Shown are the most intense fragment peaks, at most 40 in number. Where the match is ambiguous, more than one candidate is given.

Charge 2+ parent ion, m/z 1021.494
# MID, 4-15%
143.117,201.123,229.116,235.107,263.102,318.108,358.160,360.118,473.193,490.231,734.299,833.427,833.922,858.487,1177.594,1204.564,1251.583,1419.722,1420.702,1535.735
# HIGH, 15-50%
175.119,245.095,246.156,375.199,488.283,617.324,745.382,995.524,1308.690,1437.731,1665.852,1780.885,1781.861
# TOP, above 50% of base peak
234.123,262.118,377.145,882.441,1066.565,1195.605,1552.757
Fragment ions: 175.119: y1, 201.123: internal DI-CO, 229.116: internal DI, 234.123: a2, 235.107: internal FD-CO, 246.156: y2, 262.118: b2, 263.102: internal FD, 358.160: internal IDE, 360.118: b3-NH3, 375.199: y3, 377.145: b3, 488.283: y4, 490.231: b4, 617.324: y5, 734.299: b6, 745.382: y6, 833.427: y14^2+, 833.922: y14^2+ iso1, 882.441: y7, 995.524: y8, 1066.565: y9, 1177.594: y10-H2O, 1195.605: y10, 1308.690: y11, 1419.722: y12-H2O, 1420.702: y12-NH3, 1437.731: y12, 1535.735: y13-NH3, 1552.757: y13, 1665.852: y14, 1780.885: y15
Possible identities:
1. NFDIDELEALHQELEAR 99%
Modified residues: none | Chemical formula: C88H136N24O32 | Calculated monoisotopic mass: 2040.9752 Da | Intensity explained: 90% | Species: Escherichia coli | Neutral mass: 2040.973 Da

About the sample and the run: The sample was sourced from Escherichia coli. Cleaved with trypsin. Which instrument and fragmentation? Q Exactive and HCD.